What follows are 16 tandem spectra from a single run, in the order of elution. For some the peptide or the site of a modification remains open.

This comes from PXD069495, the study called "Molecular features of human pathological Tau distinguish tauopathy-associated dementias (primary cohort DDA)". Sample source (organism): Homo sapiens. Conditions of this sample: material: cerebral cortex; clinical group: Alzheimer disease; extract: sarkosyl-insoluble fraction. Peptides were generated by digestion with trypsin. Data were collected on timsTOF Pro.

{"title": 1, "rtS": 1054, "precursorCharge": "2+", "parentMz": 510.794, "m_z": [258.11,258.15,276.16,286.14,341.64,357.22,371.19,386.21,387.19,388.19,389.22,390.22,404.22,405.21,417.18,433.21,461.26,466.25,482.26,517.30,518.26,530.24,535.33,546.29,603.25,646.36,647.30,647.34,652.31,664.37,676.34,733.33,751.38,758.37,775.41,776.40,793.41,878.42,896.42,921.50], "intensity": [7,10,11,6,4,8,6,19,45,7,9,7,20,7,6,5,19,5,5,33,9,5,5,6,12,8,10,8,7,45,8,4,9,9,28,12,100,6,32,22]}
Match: VKEFLQEK
How sure: secure
Intensity explained: 73%; Measured neutral mass: 1019.573 Da
Peak identities:
y2	276.16
y3	404.22
y4	517.30
y5	664.37
y6	793.41
y7	921.50
y7^2	461.26
b3	357.22
y2-18	258.15
y3-18	386.21
y3-17	387.19
y5-18	646.36
y5-17	647.34
y6-18	775.41
y6-17	776.40
internal QE	258.11
internal LQE	371.19
internal FLQ	389.22
internal KEF	405.21
internal EFLQ	518.26

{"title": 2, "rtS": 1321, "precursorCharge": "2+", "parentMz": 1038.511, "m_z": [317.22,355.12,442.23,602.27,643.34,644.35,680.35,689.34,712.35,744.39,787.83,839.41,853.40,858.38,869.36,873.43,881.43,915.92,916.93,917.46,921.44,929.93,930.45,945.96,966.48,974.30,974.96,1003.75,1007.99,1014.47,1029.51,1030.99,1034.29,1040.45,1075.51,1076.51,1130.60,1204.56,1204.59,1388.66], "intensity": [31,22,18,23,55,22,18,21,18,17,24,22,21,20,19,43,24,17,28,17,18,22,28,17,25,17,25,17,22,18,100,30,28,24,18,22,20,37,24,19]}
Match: GKEGSALTEGAKEEGGEEVAK
How sure: secure
Intensity explained: 41%; Measured neutral mass: 2075.007 Da
Peak identities:
y3	317.22
y7	689.34
y10	1075.51
y18^2	881.43
y19^2	945.96
b7	643.34
b8	744.39
b9	873.43
b10	930.45
b19^2	929.93
b19-17^2	921.44
prec-18^2	1029.51
y10+i	1076.51

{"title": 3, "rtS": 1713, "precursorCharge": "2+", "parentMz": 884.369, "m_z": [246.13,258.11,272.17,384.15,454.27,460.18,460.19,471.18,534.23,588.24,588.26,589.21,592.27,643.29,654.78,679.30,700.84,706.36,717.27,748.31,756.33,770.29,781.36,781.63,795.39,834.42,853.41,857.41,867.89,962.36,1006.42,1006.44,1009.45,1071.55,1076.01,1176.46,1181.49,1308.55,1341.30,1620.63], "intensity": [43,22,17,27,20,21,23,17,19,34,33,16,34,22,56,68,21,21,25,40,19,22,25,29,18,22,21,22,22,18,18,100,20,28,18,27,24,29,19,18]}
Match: SWGEQC[Propionamide]PETSGTDSGR
How sure: probable
Intensity explained: 38%; Measured neutral mass: 1766.723 Da
Peak identities:
y6	592.27
y7	679.30
y10	1006.44
y12	1308.55
y12^2	654.78
b4	460.19
b5	588.24
b10	1176.46
a2	246.13

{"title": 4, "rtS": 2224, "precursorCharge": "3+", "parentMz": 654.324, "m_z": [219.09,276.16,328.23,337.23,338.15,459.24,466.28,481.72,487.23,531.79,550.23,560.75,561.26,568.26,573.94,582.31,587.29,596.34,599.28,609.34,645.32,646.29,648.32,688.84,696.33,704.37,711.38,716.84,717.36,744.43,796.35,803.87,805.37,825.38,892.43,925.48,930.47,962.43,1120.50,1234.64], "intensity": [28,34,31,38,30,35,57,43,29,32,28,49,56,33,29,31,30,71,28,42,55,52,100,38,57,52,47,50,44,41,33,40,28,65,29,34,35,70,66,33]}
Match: QLLC[Propionamide]GAAIGTHEDDKYR
How sure: probable
Intensity explained: 40%; Measured neutral mass: 1959.950 Da
Peak identities:
y3	466.28
y5	696.33
y6	825.38
y7	962.43
y7^2	481.72
y9	1120.50
y9^2	560.75
y13^2	716.84
y14^2	803.87
b3-18	337.23
prec-18^3	648.32
y9^2+i	561.26

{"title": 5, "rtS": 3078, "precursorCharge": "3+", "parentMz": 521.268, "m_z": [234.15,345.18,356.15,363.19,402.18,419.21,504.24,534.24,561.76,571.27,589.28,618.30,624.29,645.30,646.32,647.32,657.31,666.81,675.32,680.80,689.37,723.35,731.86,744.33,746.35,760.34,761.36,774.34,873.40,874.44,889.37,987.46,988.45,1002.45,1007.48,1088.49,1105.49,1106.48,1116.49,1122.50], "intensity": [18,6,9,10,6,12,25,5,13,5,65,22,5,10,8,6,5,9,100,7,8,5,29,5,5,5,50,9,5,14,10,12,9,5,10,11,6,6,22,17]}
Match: VINIDFRDPEESK
How sure: secure
Intensity explained: 62%; Measured neutral mass: 1560.782 Da
Peak identities:
y2	234.15
y3	363.19
y5	589.28
y8	1007.48
y8^2	504.24
y9	1122.50
y9^2	561.76
y10^2	618.30
y11^2	675.32
y12^2	731.86
y3-18	345.18
y5-18	571.27
y9-17	1105.49
y11-17^2	666.81
y12-17^2	723.35
internal PEE	356.15
internal DFR	419.21
internal DFRD	534.24

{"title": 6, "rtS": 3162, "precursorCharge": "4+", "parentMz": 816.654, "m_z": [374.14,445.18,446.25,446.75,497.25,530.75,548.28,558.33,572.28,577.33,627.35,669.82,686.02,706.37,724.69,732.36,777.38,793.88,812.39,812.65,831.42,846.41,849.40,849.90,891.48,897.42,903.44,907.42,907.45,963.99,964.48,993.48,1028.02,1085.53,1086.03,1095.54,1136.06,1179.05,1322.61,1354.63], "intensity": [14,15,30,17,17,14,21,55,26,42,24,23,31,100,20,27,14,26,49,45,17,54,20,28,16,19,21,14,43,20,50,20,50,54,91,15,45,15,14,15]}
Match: KTQTVC[Propionamide]NFTDGALVQHQEWDGKESTITR
How sure: probable
Intensity explained: 70%; Measured neutral mass: 3262.587 Da
Peak identities:
y5	577.33
y6	706.37
y8	891.48
y8^2	446.25
y13^2	793.88
y14^3	572.28
y15^2	907.45
y16^2	963.99
y18^2	1028.02
y19^2	1085.53
y20^2	1136.06
b5	558.33
b6	732.36
b7	846.41
b8	993.48
b8^2	497.25
y14-17^2	849.40
prec-17^4	812.39
prec-17^4+i	812.65
y14-17^2+i	849.90
y19^2+i	1086.03

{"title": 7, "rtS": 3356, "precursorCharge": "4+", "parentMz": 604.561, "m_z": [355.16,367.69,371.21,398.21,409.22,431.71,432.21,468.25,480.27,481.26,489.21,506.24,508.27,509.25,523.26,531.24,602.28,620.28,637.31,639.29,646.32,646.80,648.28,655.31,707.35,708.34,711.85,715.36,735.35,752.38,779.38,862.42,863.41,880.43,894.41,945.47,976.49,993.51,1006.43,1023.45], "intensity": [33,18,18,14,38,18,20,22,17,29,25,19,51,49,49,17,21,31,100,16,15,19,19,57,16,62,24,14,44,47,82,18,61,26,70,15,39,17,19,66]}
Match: QLFHPEQLITGKEDAANNYAR
How sure: secure
Intensity explained: 85%; Measured neutral mass: 2414.215 Da
Peak identities:
y3	409.22
y4	523.26
y5	637.31
y6	708.34
y7	779.38
y8	894.41
y9	1023.45
y12^2	655.31
y13^2	711.85
y17^2	945.47
b6	752.38
b7	880.43
b8	993.51
y4-17	506.24
y5-17	620.28
y9-17	1006.43
y12-17^2	646.80
b3-18	371.21
b4-18	508.27
b4-17	509.25
b6-17	735.35
b6-18^2	367.69
b7-18	862.42
b7-17	863.41
b7-18^2	431.71
b7-17^2	432.21
b8-17	976.49
internal PEQ	355.16
internal PEQL	468.25

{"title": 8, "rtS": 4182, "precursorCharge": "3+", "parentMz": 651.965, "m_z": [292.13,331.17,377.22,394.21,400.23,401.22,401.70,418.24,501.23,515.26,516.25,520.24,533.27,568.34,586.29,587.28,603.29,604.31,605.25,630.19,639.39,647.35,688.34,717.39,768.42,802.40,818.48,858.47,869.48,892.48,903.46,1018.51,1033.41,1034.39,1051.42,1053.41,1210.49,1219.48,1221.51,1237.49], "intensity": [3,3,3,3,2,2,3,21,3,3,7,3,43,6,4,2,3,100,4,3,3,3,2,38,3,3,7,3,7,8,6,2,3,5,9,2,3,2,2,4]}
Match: FSGLDQC[Propionamide]DGGWLADGSVR
How sure: probable
Intensity explained: 77%; Measured neutral mass: 1952.873 Da
Peak identities:
y4	418.24
y5	533.27
y6	604.31
y7	717.39
y8	903.46
b3	292.13
b5	520.24
b10	1051.42
b11	1237.49
y4-18	400.23
y4-17	401.22
y5-18	515.26
y5-17	516.25
y6-18	586.29
y6-17	587.28
b10-18	1033.41
b10-17	1034.39
b11-18	1219.48

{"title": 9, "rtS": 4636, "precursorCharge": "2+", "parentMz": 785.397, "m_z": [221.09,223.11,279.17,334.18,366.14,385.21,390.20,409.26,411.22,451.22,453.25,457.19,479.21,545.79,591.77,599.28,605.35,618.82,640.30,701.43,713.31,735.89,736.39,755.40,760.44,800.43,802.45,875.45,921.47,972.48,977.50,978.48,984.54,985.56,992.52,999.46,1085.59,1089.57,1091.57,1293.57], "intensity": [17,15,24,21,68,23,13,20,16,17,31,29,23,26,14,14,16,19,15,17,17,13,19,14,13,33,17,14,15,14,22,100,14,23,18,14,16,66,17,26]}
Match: YGLFPANYVELRQ
How sure: favoured
Measured neutral mass: 1568.779 Da
Peak identities:
y7	921.47
y8	992.52
y9	1089.57
y10^2	618.82
b2	221.09
b3	334.18

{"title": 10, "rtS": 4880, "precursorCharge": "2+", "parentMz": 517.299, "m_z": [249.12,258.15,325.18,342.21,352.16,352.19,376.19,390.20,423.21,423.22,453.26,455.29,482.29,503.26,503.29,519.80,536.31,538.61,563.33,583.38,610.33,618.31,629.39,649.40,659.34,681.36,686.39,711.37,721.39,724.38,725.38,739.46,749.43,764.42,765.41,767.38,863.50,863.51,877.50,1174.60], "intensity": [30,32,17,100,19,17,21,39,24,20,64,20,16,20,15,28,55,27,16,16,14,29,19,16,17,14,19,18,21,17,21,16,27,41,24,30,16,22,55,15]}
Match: GVIDLIFEK
How sure: probable
Intensity explained: 25%; Measured neutral mass: 1032.583 Da
Peak identities:
y3	423.22
y4	536.31
y5	649.40
y6	764.42
y7	877.50
y2-18	258.15
internal IFE	390.20

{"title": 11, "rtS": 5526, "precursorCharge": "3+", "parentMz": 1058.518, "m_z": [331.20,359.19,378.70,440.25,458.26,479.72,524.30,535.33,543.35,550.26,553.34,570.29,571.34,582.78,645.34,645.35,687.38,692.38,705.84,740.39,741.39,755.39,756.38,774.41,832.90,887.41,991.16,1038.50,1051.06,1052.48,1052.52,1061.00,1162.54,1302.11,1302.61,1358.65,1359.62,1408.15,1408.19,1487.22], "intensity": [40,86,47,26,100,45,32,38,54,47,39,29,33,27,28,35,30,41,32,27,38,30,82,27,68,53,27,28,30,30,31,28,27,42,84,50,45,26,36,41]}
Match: TTGVVLDSGDGVTHAVPIYEGFAMPHSIM[Oxidation]R
How sure: favoured
Alternative assignments: TTGVVLDSGDGVTHAVPIYEGFAM[Oxidation]PHSIMR [outside chance]
Measured neutral mass: 3172.532 Da
Peak identities, taking the likeliest candidate:
y6	756.38
y6^2	378.70
y7	887.41
y10	1162.54
y14^2	832.90
y24^2	1302.11
y25^2	1358.65
y26^2	1408.19
b4	359.19
b5	458.26
b6	571.34
b15^2	705.84
b16^2	755.39
y6-64	692.38
b5-18	440.25
b6-18	553.34
a4	331.20
a6	543.35
prec-18^3	1052.52
y24^2+i	1302.61

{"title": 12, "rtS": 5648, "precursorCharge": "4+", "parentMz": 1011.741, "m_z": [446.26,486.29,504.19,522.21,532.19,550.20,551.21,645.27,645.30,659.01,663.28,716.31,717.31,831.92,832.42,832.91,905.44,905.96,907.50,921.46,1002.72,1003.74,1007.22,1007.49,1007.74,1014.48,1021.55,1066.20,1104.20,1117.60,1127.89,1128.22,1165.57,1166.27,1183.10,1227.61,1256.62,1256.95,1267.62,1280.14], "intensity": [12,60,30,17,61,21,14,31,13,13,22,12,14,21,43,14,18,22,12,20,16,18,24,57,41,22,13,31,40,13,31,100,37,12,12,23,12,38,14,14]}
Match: EM[Oxidation]SWIADTYASTIGHYDINAHAC[Propionamide]VTGKPISQGGIHGR
How sure: uncertain
Measured neutral mass: 4042.935 Da
Peak identities:
y10	1021.55
y22^2	1183.10
y24^2	1280.14
y31^3	1104.20
y32^3	1127.89
y33^3	1165.57
y34^3	1227.61
y35^3	1256.62
b4	550.20
b5	663.28
b4-18	532.19
b5-18	645.27
b6-18	716.31
prec-18^4	1007.22
prec-17^4	1007.49
prec-17^4+i	1007.74
y32^3+i	1128.22
y35^3+i	1256.95

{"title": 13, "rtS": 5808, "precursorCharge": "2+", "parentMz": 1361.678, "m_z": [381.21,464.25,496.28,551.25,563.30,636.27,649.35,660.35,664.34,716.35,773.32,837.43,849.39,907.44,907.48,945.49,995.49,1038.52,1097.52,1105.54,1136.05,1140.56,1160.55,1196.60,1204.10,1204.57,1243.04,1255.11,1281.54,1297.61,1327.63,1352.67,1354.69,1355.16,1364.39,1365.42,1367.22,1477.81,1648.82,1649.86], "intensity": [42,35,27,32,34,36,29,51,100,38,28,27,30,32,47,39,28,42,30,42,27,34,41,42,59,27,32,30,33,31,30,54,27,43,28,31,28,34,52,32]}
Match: LTTPTYGDLNHLVSATMSGVTTC[Propionamide]LR
How sure: probable
Intensity explained: 31%; Measured neutral mass: 2721.341 Da
Peak identities:
y4	563.30
y5	664.34
y8	907.48
y9	1038.52
y12	1297.61
y22^2	1204.10
b8	849.39
b5-18	496.28
b7-18	716.35
prec-18^2	1352.67

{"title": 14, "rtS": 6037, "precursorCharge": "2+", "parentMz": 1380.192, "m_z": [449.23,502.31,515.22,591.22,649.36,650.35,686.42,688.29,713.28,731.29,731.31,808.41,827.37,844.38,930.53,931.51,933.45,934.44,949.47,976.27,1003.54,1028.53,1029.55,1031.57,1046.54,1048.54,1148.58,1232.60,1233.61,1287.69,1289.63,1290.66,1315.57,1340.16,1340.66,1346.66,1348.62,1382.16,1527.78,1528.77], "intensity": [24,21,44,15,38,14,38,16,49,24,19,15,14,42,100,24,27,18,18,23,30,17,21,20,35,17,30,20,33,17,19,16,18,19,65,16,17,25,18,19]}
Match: TSYLPEEILWGYEFTPAISLSASGK
How sure: probable
Intensity explained: 32%; Measured neutral mass: 2758.369 Da
Peak identities:
y5	449.23
y7	649.36
y10	930.53
y11	1031.57
y15	1527.78
b8	933.45
b9	1046.54
b10	1232.60
b11	1289.63
y13-17	1290.66
b9-18	1028.53

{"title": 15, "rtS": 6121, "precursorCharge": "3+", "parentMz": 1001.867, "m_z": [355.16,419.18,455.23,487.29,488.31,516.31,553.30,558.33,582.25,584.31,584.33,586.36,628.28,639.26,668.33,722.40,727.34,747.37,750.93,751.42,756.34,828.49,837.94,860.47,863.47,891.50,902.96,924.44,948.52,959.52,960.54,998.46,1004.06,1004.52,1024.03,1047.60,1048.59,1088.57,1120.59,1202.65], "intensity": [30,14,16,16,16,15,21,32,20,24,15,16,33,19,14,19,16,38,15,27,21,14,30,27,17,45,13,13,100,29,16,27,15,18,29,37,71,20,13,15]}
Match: LMEPIYLVEIQC[Propionamide]PEQVVGGIYGVLNR
How sure: probable
Intensity explained: 48%; Measured neutral mass: 3002.579 Da
Peak identities:
y5	558.33
y8	891.50
y9	948.52
y10	1047.60
y15^2	837.94
b5	584.31
b6	747.37
b7	860.47
b8	959.52
b9	1088.57
y20-17^2	1120.59
internal PEQ	355.16
internal PIYL	487.29
internal PEQVV	553.30
internal PIYLV	586.36

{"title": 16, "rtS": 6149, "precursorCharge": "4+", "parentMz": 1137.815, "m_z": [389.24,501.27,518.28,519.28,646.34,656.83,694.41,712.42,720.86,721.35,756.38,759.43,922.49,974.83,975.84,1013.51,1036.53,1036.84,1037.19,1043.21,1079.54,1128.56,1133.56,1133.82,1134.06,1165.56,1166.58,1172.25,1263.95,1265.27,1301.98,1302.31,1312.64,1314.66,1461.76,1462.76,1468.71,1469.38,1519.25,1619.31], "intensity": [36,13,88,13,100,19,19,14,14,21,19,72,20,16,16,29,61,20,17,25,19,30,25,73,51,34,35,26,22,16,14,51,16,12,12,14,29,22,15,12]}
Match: LTIVDAVGFGDQINKDESYRPIVDYIDAQFENYLQEELK
How sure: probable
Intensity explained: 70%; Measured neutral mass: 4547.231 Da
Peak identities:
y3	389.24
y4	518.28
y5	646.34
y6	759.43
y7	922.49
y8	1036.53
y9	1165.56
y10	1312.64
y10^2	656.83
y11^2	720.86
y12^2	756.38
b7	712.42
b26^2	1461.76
b26^3	974.83
b27^2	1519.25
b28^3	1036.84
b29^3	1079.54
b30^3	1128.56
b33^3	1263.95
b7-18	694.41
b24-18^2	1314.66
prec-17^4	1133.56
prec-17^4+i	1133.82
prec-17^4+2i	1134.06